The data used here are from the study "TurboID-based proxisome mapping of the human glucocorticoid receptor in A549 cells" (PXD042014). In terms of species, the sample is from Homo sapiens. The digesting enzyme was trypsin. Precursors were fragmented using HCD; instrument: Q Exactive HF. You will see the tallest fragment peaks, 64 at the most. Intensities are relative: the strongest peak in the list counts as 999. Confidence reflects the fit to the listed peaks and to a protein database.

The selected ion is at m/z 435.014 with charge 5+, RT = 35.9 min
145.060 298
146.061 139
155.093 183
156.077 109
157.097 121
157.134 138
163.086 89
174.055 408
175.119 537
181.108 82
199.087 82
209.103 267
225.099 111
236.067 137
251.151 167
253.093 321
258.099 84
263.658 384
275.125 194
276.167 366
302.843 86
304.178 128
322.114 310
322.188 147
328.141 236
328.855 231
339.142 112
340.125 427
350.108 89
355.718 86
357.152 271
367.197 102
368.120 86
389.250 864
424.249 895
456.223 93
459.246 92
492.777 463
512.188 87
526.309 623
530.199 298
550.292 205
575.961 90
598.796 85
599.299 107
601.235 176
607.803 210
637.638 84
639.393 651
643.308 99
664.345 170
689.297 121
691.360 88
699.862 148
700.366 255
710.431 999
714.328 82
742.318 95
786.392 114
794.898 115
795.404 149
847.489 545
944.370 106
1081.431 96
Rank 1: SGVSDHW[+3.9949]ALDDHHALHLTR (highly likely)
Modified residues: oxidation to kynurenine on W7
Formula: C93H139N31O30
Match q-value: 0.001
From protein: Methylcrotonoyl-CoA carboxylase beta chain, mitochondrial (MCCC2, Q9HCC0)
Protein positions: 270-288
Measured neutral mass: 2170.034 Da
Fragment assignments: b2 145.060; internal GV 157.097; y1 175.119; internal HA-CO 181.108; internal HA 209.103; internal DH-CO 225.099; internal LH 251.151; internal DH 253.093; y4^2+ 263.658; internal HH 275.125; y2 276.167; internal SDH-H2O 322.114; internal HAL 322.188; internal HW[+3.9949] 328.141; y8^3+ 328.855; internal SDH 340.125; y6^2+ 355.718; y9^3+ 367.197; internal DDH 368.120; y3 389.250; y7^2+ 424.249; internal HHAL 459.246; y8^2+ 492.777; y4 526.309; internal SDHW[+3.9949] 530.199; y9^2+ 550.292; y14^3+ 575.961; y10-H2O^2+ 598.796; y10-H2O^2+ iso1 599.299; y10^2+ 607.803; y5 639.393; y16^3+ 643.308; y11^2+ 664.345; y12^2+ 699.862; y6 710.431; y13-NH3^2+ 786.392; y13^2+ 794.898; y13^2+ iso1 795.404; y7 847.489